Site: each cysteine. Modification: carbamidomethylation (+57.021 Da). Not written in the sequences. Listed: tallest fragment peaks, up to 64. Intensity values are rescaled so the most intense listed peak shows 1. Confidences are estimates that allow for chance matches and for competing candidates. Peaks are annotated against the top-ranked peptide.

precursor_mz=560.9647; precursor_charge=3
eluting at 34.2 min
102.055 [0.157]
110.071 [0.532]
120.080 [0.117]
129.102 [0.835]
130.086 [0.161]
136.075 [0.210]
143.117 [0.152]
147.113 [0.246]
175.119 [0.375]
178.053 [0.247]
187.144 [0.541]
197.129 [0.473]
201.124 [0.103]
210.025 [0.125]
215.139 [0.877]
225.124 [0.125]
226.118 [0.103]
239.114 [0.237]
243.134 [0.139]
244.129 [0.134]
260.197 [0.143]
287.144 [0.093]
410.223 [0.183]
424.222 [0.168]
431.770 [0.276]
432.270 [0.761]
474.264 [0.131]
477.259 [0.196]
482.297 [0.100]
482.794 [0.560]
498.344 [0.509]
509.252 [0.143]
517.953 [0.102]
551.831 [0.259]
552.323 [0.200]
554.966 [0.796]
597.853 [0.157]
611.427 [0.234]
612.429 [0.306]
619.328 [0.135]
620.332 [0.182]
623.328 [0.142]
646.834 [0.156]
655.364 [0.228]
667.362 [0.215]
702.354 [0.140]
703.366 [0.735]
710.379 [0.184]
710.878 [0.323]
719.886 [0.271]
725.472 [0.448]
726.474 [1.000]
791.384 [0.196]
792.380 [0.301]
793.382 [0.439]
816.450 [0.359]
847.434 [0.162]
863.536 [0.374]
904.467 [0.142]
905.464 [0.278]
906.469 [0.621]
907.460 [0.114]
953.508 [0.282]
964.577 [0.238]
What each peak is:
m/z 102.055: a1
m/z 110.071: Imm-H
m/z 129.102: y1-H2O
m/z 130.086: y1-NH3
m/z 147.113: y1
m/z 215.139: a2
m/z 225.124: b2-H2O
m/z 243.134: b2
m/z 260.197: y2
m/z 424.222: b7-H2O^2+
m/z 477.259: y8^2+
m/z 517.953: y13^3+
m/z 554.966: precursor-H2O^3+
m/z 597.853: y10^2+
m/z 655.364: y11^2+
m/z 702.354: b12-H2O^2+
m/z 703.366: y6
m/z 710.379: b6-H2O
m/z 710.878: y12-H2O^2+
m/z 719.886: y12^2+
m/z 816.450: y7
m/z 847.434: b7-H2O
m/z 953.508: y8
Best hit: ELEDKIHLGEEQLK
Probability: 0.99
Alternatives: none close
PTMs: none; Theoretical neutral mass: 1679.8730 Da; Error: -0.4 ppm; Backbone bonds with an ion: 9 of 13; Protein: Protein Shroom2 (Shroom2, A2ALU4); Species: Mus musculus; Observed mass: 1679.872 Da; Residues whose order the peaks leave open: K5-I6, G9-Q12
Likely interfering peptide: GVTHNIPLLR/2 at m/z 560.33, with y1 175.119, y4 498.344, b5 509.252, y5 611.427, y6 725.472

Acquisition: Sample source (organism): Mus musculus. Sample details: material: keratinocytes; genotype: Cre-inducible TurboID-MAP3K1 transgenic. The protease here was trypsin. Note that the data were acquired on Orbitrap Eclipse with HCD fragmentation.